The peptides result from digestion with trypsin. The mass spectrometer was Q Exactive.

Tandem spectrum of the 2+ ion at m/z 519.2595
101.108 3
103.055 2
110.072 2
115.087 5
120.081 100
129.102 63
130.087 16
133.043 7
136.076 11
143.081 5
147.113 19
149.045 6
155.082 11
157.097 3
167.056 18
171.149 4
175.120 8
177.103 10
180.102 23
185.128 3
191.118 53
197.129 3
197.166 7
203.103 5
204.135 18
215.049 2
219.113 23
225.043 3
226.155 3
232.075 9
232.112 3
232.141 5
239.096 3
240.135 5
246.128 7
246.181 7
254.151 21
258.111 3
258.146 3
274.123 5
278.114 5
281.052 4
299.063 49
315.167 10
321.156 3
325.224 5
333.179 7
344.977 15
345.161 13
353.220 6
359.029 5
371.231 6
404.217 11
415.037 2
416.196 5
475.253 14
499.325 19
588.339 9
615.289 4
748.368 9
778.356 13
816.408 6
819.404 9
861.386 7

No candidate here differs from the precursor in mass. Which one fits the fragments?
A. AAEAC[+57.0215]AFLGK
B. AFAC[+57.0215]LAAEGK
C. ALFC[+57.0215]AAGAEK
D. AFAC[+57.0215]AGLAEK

Candidate B. The b and y ion matches total 3 for A, 9 for B, 4 for C and 5 for D.

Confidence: 99%
What each peak is:
mz,ion
101.108,imm K
115.087,internal AA-CO
120.081,imm F
129.102,y(1)-H2O
130.087,y(1)-NH3
133.043,imm C(cam)
143.081,internal AA
147.113,y(1)
185.128,internal LA
191.118,a(2)
204.135,y(2)
219.113,b(2)
232.075,internal AC[+57.0215]
246.128,internal C[+57.0215]L-CO
258.111,internal AEG
274.123,internal C[+57.0215]L
315.167,y(3)-H2O
333.179,y(3)
345.161,internal AC[+57.0215]L
404.217,y(4)
416.196,internal AC[+57.0215]LA
475.253,y(5)
588.339,y(6)
748.368,y(7)
819.404,y(8)